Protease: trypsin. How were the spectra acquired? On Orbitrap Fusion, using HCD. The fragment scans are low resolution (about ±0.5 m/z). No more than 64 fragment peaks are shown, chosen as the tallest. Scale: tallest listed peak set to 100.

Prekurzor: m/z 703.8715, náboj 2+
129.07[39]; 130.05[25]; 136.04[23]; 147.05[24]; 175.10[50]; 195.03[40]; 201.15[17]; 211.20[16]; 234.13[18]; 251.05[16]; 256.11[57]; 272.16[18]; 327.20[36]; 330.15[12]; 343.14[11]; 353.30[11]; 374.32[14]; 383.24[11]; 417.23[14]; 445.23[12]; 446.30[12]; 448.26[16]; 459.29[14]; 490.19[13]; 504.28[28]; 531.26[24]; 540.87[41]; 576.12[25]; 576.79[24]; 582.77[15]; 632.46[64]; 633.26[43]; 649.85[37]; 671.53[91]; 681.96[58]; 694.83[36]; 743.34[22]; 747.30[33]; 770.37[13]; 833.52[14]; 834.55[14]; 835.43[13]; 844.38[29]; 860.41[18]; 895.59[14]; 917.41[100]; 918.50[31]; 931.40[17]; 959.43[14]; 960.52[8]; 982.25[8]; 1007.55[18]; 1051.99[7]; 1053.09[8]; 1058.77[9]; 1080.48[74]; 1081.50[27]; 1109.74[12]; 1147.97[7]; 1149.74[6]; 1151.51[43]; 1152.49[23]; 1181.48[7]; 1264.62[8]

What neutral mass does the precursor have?
First m/z − 1.00728, then × 2: 1405.728 Da.

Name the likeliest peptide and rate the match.
AALAYGLDKGTGNR 99%

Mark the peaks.
ion	m/z
y1+	175.10
y5+	504.28
y7+	747.30
y7++	374.32
y8+	860.41
y9+	917.41
y9++	459.29
y10+	1080.48
y10++	540.87
y11+	1151.51
y12+	1264.62
b3+	256.11
b4+	327.20
b5+	490.19
b11++	531.26
y2-NH3+	272.16
parent-H2O++	694.83
imm(Y)	136.04
y9+ 13C	918.50
y10+ 13C	1081.50
y11+ 13C	1152.49